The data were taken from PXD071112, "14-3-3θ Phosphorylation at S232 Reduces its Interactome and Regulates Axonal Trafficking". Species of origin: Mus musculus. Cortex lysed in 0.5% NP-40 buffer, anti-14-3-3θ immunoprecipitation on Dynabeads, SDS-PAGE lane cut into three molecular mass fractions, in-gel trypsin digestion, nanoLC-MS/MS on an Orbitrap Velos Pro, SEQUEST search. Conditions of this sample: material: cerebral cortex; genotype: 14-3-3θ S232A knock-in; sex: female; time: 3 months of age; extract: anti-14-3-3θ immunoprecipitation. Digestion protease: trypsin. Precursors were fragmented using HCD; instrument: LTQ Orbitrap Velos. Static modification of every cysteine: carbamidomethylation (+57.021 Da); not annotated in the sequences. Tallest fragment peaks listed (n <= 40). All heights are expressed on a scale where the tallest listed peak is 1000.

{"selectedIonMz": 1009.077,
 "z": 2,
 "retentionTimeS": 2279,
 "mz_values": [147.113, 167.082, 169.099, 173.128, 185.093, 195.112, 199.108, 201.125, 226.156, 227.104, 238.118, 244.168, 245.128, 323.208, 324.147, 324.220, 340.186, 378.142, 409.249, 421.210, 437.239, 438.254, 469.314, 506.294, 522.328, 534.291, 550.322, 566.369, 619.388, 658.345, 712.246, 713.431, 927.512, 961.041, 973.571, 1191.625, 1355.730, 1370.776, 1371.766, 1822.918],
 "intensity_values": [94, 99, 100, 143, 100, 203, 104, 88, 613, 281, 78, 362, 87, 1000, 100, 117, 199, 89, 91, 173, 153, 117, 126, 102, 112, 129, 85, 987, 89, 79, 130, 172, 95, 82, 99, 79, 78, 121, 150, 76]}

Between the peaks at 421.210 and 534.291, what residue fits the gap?
Between the peaks lies a gap of 113.081, matching leucine or isoleucine (L/I), for which the residue mass is 113.084.

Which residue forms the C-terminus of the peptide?
That is lysine (K).

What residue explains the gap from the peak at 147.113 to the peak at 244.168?
The separation is 97.055, consistent with proline (P) at residue mass 97.053.

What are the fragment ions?
  147.11 y1
  195.11 b2
  226.16 y2-H2O
  244.17 y2
  323.21 internal-PPK
  340.19 internal-PEL
  421.21 b4
  437.24 internal-PPEL
  469.31 y4
  506.29 a5
  534.29 b5
  550.32 internal-PPELL
  566.37 y5
  713.43 y6
  927.51 b10-H2O
  973.57 y8
  1191.63 b12
  1370.78 y13

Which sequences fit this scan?
PPPELLGGPSVFIFPPKPK (high, 99%)

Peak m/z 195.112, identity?
The ion at m/z 195.112 is b2, corresponding to the first 2 residues (PP), charge 1+.

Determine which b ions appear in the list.
b2, b4, b5 and b12.

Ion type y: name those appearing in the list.
y1, y2, y4, y5, y6, y8 and y13.

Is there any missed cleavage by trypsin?
Zero missed sites.